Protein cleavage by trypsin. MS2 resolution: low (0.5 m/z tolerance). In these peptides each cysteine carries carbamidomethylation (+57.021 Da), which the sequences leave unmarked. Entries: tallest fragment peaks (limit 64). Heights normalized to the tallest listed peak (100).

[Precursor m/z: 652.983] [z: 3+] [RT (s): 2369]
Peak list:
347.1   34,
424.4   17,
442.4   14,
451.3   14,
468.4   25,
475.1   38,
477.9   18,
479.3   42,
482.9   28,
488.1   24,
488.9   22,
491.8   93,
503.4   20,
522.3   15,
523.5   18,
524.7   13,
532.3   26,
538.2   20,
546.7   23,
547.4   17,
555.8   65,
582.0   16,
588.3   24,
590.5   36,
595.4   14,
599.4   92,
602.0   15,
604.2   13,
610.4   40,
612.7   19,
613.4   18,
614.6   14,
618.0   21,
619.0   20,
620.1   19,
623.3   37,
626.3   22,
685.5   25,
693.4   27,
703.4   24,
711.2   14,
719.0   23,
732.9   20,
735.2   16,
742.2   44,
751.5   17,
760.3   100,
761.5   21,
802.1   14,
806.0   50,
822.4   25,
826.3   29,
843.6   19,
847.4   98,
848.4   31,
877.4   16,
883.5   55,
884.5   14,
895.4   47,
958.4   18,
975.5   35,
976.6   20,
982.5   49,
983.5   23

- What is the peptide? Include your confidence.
  DRPQLTDGVQSGDLQGDR
Probability correct: 99%

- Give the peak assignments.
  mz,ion
347.1,y3
475.1,y4
588.3,y5
703.4,y6
760.3,y7
847.4,y8
424.4,y8++
975.5,y9
843.6,y16++
610.4,b5
711.2,b6
826.3,b7
883.5,b8
442.4,b8++
982.5,b9
491.8,b9++
555.8,b10++
599.4,b11++
685.5,b13++
742.2,b14++
806.0,b15++
693.4,b6-H2O
761.5,y7 M+1
848.4,y8 M+1
884.5,b8 M+1
976.6,y9 M+1
983.5,b9 M+1

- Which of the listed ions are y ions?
  y3, y4, y5, y6, y7, y8, y9 and y16.

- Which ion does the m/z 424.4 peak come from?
  m/z 424.4 = y8++; the last 8 residues (SGDLQGDR), charge 2+.

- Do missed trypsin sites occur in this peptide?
  Missed sites: 0.